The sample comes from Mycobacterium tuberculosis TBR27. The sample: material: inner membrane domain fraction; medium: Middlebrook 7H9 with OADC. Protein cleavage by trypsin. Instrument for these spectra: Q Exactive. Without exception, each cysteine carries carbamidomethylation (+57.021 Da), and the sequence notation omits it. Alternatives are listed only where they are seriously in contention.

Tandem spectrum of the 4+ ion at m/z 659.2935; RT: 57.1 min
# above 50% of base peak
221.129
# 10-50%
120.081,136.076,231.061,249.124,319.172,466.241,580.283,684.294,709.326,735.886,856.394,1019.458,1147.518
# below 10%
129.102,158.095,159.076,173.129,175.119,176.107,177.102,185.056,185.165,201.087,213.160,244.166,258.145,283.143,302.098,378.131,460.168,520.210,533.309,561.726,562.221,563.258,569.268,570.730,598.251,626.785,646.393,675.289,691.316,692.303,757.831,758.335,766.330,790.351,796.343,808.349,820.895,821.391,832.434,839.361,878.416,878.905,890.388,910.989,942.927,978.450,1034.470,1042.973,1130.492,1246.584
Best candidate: TFDDAEAEDRHTVQYFENFGSR
P(correct): 99%
Calculated monoisotopic mass: 2633.1419 Da
Matched intensity: 72%
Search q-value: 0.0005
Observed mass: 2633.145 Da
Order taken from the database: T1-F2, D3-A5, R10-T12, G20-S21
Assignments: 175.12: y(1), 319.17: y(3), 466.24: y(4), 580.28: y(5), 709.33: y(6), 856.39: y(7), 1019.46: y(8), 1147.52: y(9), 1246.58: y(10), 820.90: y(13)^2, 878.42: y(14)^2, 942.93: y(15)^2, 978.45: y(16)^2, 1042.97: y(17)^2, 249.12: b(2), 808.35: b(14)^2, 158.10: y(1)-17, 563.26: y(5)-17, 691.32: y(6)-18, 692.30: y(6)-17, 839.36: y(7)-17, 1130.49: y(9)-17, 1034.47: y(17)-17^2, 221.13: a(2), 201.09: internal-AE, 231.06: internal-DD, 302.10: internal-DDA, 378.13: internal-FDD, 120.08: imm F, 136.08: imm Y, 821.39: y(13)^2 M+1, 878.91: y(14)^2 M+1